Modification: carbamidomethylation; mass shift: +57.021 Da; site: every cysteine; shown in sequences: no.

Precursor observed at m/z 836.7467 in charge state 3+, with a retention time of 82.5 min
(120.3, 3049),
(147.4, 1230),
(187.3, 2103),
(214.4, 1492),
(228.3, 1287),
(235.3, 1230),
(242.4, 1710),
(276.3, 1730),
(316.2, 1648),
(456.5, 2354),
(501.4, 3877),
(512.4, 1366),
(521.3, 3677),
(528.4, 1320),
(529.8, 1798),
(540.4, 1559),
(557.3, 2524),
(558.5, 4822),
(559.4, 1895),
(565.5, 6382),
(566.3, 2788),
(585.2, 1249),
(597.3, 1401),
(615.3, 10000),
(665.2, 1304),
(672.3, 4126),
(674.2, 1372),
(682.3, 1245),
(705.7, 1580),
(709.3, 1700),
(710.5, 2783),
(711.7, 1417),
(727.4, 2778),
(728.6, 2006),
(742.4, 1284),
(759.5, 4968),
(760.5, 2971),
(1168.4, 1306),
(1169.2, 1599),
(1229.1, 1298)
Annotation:
| m/z | ion |
|---|---|
| 147.4 | y1 +K |
| 276.3 | y2 +E |
| 501.4 | y4 +PQ |
| 558.5 | y5 +G |
| 672.3 | y6 +N |
| 759.5 | y7 +S |
| 242.4 | b2 +QL |
| 557.3 | b5 +GEE |
| 727.4 | b7 +GI |
| 565.5 | b11^2 |
| 615.3 | b12^2 +V |
| 742.4 | y7-17 |
| 597.3 | b6-17 |
| 709.3 | b7-18 |
| 710.5 | b7-17 |
| 214.4 | a2 |
| 540.4 | y5-18 or b5-17 |
| 120.3 | Imm-F |
| 559.4 | y5 isotope |
| 711.7 | b7-17 isotope |
| 760.5 | y7 isotope |
Peptide: QLGEEGITTEAVLNFFSNGPQEK
Probability correct: 0.90
PTMs: none
Molecular formula: C110H170N28O39
Theoretical neutral mass: 2507.2180 Da
Precursor error: +0.1 ppm
Intensity explained: 66%
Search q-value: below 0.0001
Protein's organism: Mus musculus
Residues whose order the peaks leave open: Q1-L2, G3-E5, G6-I7, T8-A11, L13-F16, P20-Q21

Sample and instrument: The specimen is from Mus musculus. Recorded for this sample: material: retina; genotype: RhoP23H/WT heterozygous; health: retinitis pigmentosa model (autosomal dominant). Cleavage enzyme: trypsin. The peptide ions were fragmented by HCD; the mass spectrometer was Orbitrap Fusion Lumos. Fragment masses are of low resolution, good to about 0.5 m/z.